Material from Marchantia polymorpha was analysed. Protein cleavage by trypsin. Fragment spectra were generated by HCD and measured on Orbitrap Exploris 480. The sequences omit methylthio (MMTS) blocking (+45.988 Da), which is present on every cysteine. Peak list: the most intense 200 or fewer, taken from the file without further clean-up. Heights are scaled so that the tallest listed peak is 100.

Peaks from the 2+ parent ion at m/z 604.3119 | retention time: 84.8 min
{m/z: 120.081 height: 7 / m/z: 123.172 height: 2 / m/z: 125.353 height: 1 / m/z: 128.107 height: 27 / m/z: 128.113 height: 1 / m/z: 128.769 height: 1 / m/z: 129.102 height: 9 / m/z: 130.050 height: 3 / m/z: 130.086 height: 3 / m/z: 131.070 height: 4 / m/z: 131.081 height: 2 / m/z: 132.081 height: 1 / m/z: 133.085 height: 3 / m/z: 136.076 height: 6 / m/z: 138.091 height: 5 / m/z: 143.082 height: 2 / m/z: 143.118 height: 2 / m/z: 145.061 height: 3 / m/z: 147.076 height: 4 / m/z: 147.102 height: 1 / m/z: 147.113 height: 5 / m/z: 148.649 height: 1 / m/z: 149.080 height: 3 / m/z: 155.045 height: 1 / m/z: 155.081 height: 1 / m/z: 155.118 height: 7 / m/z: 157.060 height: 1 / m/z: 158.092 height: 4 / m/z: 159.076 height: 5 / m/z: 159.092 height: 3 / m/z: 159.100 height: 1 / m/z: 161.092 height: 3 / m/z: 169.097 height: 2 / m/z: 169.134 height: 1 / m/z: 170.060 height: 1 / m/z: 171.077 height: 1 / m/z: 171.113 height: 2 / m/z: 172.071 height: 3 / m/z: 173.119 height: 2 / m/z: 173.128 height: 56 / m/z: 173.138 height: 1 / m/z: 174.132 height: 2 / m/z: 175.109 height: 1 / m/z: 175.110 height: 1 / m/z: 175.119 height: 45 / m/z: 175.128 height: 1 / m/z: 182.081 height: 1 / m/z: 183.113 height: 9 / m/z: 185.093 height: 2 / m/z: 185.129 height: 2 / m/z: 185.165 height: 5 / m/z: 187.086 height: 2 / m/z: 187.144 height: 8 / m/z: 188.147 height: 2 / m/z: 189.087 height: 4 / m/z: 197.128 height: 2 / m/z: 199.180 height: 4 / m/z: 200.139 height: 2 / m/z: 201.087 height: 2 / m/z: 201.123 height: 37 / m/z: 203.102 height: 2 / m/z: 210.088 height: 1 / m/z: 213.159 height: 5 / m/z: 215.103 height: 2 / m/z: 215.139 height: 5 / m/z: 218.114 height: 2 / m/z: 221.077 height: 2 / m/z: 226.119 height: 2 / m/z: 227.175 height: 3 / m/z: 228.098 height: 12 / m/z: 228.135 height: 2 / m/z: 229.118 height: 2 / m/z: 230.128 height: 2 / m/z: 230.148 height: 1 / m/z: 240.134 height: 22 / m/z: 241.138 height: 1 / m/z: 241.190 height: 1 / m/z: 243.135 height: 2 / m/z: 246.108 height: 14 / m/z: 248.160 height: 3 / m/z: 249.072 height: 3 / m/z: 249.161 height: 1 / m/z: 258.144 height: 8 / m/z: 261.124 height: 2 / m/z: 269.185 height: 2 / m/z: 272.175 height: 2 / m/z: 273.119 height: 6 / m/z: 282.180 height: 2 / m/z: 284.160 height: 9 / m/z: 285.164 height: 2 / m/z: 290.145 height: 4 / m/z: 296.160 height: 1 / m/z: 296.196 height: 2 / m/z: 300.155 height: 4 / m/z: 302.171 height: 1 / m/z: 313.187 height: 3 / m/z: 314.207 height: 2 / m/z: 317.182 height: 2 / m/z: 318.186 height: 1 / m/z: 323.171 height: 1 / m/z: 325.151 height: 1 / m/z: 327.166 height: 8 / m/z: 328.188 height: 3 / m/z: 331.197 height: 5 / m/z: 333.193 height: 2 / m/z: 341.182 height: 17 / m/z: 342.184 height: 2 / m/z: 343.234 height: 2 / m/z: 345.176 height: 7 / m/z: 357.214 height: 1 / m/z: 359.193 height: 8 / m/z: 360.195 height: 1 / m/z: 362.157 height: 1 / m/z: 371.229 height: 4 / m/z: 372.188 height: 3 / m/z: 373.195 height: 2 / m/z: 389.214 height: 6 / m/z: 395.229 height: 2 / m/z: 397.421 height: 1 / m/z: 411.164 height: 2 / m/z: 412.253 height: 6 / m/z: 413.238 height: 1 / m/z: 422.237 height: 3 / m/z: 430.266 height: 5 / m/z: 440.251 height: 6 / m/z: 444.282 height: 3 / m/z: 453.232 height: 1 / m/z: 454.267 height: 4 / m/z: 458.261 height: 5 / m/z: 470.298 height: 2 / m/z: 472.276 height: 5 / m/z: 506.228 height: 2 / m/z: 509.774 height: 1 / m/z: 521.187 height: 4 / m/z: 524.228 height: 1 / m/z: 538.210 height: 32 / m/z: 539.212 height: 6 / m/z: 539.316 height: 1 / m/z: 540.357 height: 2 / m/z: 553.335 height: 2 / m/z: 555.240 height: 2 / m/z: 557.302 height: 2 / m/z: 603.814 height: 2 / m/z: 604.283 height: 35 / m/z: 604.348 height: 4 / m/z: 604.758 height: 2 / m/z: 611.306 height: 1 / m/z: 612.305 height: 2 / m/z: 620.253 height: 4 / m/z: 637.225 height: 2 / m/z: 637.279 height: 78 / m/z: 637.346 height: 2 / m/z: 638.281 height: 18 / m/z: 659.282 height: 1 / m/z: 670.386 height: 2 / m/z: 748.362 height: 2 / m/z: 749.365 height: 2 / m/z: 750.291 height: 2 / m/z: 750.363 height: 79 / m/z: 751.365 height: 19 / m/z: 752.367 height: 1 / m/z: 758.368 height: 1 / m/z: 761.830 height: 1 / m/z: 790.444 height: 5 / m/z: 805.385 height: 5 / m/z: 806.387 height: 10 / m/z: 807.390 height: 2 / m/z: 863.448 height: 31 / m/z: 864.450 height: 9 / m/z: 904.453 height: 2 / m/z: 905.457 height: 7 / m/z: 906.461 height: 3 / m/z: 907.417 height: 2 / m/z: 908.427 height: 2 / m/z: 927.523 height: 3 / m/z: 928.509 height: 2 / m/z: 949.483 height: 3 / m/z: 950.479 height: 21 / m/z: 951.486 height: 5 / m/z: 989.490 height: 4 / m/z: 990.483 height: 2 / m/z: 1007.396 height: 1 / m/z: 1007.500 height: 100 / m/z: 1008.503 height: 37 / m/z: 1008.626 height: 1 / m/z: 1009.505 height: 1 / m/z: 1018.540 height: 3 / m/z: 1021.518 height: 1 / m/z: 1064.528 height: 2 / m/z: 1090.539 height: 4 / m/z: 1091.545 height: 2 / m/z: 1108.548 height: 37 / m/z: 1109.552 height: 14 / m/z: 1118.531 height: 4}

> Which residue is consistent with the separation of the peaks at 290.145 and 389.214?
The spacing comes out at 99.069. That corresponds to valine (V), residue mass 99.068.

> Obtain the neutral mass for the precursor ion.
The value is 1206.609 Da, the product of (m/z − 1.00728) and 2.

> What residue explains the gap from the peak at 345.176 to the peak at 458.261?
The distance between the peaks is 113.085, which fits the residue mass of leucine or isoleucine (L/I), 113.084.

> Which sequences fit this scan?
VTGSLIVCVDR
Estimated probability: 99%
Could also be: none found

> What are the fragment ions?
131.081 internal TG-CO
145.061 internal GS
158.092 y1-NH3
159.076 internal TG
173.128 a2
174.132 a2 13C
175.119 y1
183.113 b2-H2O
185.165 internal IV-CO
199.180 internal LI-CO
201.123 b2
213.159 internal IV
215.103 internal VD
221.077 internal VC-CO
227.175 internal LI
228.098 internal TGS-H2O
230.148 a3
240.134 b3-H2O
241.138 b3-H2O 13C
246.108 internal TGS
249.072 internal VC
258.144 b3
273.119 y2-NH3
290.145 y2
296.196 internal SLI-H2O
314.207 internal SLI
317.182 a4
327.166 b4-H2O
345.176 b4
359.193 internal TGSL
360.195 internal TGSL 13C
362.157 internal IVC
371.229 internal GSLI
372.188 y3-NH3
389.214 y3
430.266 a5
440.251 b5-H2O
458.261 b5
521.187 y4-NH3
538.210 y4
539.212 y4 13C
553.335 b6-H2O
620.253 y5-NH3
637.279 y5
638.281 y5 13C
750.363 y6
751.365 y6 13C
752.367 y6 13C2
863.448 y7
864.450 y7 13C
950.479 y8
951.486 y8 13C
989.490 y9-H2O
1007.500 y9
1008.503 y9 13C
1009.505 y9 13C2
1090.539 y10-H2O
1091.545 y10-H2O 13C
1108.548 y10
1109.552 y10 13C

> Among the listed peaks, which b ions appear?
b2, b3, b4 and b5.

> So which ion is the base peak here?
mz=1007.500; ion=y9; description=the last 9 residues (GSLIVCVDR), charge 1+

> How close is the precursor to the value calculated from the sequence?
Expected m/z 604.3123; deviation -0.7 ppm.

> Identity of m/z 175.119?
The ion observed at m/z 175.119 is y1. It represents the last residue (R), charge 1+.